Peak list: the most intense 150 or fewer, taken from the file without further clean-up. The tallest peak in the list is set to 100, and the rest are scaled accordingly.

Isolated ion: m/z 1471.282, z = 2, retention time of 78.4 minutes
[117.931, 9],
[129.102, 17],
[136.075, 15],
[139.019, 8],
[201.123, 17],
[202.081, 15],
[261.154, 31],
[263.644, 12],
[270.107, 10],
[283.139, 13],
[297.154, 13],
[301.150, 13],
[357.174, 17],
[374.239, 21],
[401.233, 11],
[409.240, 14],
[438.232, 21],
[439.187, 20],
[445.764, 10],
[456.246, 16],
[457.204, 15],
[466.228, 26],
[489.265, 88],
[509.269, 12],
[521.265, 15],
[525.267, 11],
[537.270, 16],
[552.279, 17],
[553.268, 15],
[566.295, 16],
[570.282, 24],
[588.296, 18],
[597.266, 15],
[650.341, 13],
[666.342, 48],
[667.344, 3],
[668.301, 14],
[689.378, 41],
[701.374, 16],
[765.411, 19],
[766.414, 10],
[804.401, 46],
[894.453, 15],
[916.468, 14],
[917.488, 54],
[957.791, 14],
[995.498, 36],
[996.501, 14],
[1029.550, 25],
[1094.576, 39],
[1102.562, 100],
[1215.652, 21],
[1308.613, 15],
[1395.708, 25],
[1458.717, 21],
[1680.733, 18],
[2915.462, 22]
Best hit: NSVSSLLSQLNNLLDQLGQLDTVDLNK
Probability correct: 0.99
Close rivals: n/a
Modifications: none; Molecular formula: C125H213N35O46; Matched intensity: 50%; Bonds covered: 14 of 26; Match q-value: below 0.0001; Taxon: Mus musculus; Observed mass: 2940.549 Da; Stretches of unproven order: N1-S2, S4-L6, S8-Q9, N11-Q16, G18-Q19, T22-V23, N26-K27
What each peak is: 1102.562: y10, 489.265: y4, 917.488: y8, 804.401: y7, 689.378: y6, 261.154: y2, 1029.550: b10, 570.282: b6-H2O, 374.239: y3, 1215.652: y11, 588.296: b6, 129.102: y1-H2O, 201.123: internal SL, 357.174: internal LDQ, 456.246: internal NLLD, 701.374: b7, 457.204: b5-H2O, 202.081: b2, 916.468: b9, 283.139: b3-H2O, 301.150: b3

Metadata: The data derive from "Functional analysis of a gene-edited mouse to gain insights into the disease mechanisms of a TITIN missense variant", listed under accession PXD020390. Sample species: Mus musculus. The study characterises a CRISPR-edited mouse carrying the titin A178D missense variant, which is linked to non-compaction and dilated cardiomyopathy, to find the disease mechanism. Unsupervised proteomics compared hearts from wild-type and homozygous A178D littermates, with the myofilament and cytoplasmic protein fractions analysed separately. Experimental condition: material: heart. Cleaved with trypsin. Instrument = Q Exactive.